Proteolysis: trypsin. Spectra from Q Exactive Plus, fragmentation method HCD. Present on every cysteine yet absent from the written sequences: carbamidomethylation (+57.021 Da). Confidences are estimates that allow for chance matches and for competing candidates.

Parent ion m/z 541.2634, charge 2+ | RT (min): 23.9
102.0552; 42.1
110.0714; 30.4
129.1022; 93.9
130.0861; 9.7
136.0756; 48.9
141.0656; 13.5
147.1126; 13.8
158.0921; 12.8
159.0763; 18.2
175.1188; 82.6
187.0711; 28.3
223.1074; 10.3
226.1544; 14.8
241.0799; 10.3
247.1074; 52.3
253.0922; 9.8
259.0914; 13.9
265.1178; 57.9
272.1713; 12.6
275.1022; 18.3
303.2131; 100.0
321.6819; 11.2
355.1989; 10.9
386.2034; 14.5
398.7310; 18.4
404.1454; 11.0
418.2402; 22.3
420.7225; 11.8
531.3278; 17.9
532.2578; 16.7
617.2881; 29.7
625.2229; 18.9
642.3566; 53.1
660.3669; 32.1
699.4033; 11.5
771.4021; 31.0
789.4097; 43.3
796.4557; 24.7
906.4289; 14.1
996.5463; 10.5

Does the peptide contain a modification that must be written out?
Modifications to report: none.

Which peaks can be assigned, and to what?
y1 (175.1188), y2 (303.2131), y3 (418.2402), y4 (531.3278), y5 (660.3669), y6 (789.4097), y1-NH3 (158.0921), y5-H2O (642.3566), y5-H2O 2+ (321.6819), y6-H2O (771.4021), y6-H2O 2+ (386.2034), b2-H2O (275.1022), b3-H2O (404.1454), a1 (102.0552), a2 (265.1178), p-H2O 2+ (532.2578), int(EE-H2O) (241.0799), int(EE) (259.0914), Imm-Y (136.0756)

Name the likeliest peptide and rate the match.
EYEEIDKR [0.99]

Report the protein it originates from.
Phospholipid-transporting ATPase IF (ATP11B, Q9Y2G3), residues 639 to 646.

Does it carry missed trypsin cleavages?
1, located after K7.